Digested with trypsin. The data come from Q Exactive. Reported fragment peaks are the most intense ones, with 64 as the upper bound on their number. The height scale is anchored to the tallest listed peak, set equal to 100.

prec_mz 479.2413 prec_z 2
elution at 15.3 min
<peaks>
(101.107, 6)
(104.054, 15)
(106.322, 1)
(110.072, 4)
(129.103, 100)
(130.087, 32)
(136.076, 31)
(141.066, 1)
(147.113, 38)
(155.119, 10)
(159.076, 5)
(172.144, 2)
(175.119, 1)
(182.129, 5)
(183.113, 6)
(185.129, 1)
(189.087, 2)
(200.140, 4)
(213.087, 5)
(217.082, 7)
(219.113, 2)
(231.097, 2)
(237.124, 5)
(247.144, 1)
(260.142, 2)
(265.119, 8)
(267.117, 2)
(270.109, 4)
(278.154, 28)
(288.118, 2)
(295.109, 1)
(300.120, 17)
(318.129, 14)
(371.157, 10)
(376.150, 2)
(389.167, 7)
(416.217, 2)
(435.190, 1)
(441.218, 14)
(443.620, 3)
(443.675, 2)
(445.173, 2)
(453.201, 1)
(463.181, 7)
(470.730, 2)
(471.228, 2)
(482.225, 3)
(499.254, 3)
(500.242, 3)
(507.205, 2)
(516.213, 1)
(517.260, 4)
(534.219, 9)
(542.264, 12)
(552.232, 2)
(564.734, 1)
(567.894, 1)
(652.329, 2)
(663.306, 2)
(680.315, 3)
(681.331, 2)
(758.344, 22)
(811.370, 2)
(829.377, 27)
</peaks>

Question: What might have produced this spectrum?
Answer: KASETYMK 0.99

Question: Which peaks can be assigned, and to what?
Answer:
* 129.103 = y1-H2O
* 147.113 = y1
* 130.087 = y1-NH3
* 136.076 = immonium Y
* 278.154 = y2
* 829.377 = y7
* 758.344 = y6
* 300.120 = int SET-H2O
* 104.054 = immonium M
* 318.129 = int SET
* 441.218 = y3
* 542.264 = y4
* 371.157 = y6-NH3++
* 265.119 = int TY
* 217.082 = int SE
* 389.167 = int ASET
* 183.113 = b2-NH3
* 101.107 = a1
* 237.124 = int TY-CO
* 213.087 = int ET-H2O
* 182.129 = b2-H2O
* 159.076 = int AS
* 517.260 = b5
* 270.109 = int ASE-H2O
* 200.140 = b2
* 499.254 = b5-H2O
* 500.242 = b5-NH3
* 680.315 = b6
* 260.142 = y2-H2O
* 416.217 = b4
* 652.329 = a6
* 231.097 = int ET
* 811.370 = b7
* 189.087 = int SE-CO
* 172.144 = a2
* 288.118 = int ASE
* 663.306 = b6-NH3
* 470.730 = prec-NH3++
* 141.066 = int AS-H2O

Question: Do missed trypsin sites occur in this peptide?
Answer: The missed-cleavage count is 1, with no cut after K1.